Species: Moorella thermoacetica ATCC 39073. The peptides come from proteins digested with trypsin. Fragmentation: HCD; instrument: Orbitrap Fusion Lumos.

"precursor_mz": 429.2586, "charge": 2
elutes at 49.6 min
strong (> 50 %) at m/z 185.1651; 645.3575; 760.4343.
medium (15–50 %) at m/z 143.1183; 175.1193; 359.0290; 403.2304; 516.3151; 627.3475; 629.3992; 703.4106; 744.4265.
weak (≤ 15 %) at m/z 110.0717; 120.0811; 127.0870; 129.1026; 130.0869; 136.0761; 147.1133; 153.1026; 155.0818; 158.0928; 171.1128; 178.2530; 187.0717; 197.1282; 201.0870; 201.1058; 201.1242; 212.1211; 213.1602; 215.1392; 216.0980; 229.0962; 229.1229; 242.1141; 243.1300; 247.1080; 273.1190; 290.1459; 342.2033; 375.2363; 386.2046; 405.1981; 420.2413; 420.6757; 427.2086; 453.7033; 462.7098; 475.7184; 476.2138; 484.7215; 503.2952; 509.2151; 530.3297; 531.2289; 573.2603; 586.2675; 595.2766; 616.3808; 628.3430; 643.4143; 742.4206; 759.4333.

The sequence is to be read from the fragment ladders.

Taking the precursor at m/z 429.2586 with its charge of 2+, we get a neutral mass of 856.503 Da.

The y ions, taken from the C-terminus, build up from water plus a proton (19.018):
y1 175.1193: +156.1015 = R
y2 290.1459: +115.0266 = D
y3 403.2304: +113.0845 = L/I
y4 516.3151: +113.0847 = L/I
y5 645.3575: +129.0424 = E
y6 744.4265: +99.0690 = V
Interval from the last y ion to the full peptide (MH+): 113.08 = L/I

b series, N-terminal end first, starting from the mass of a proton (1.007):
b2 213.1602: +212.1529 = a gap that may be L/I + V (this step gives no order)
b3 342.2033: +129.0431 = E

The peptide assignment is LVELLDR, for which the calculated mass is 856.502 Da. Caveat: nothing in these steps tells L from I.

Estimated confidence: near certain, 99%
Ions assigned: 158.0928 y1-NH3, 175.1193 y1, 185.1651 a2, 213.1602 b2, 273.1190 y2-NH3, 290.1459 y2, 342.2033 b3, 386.2046 y3-NH3, 403.2304 y3, 516.3151 y4, 627.3475 y5-H2O, 645.3575 y5, 744.4265 y6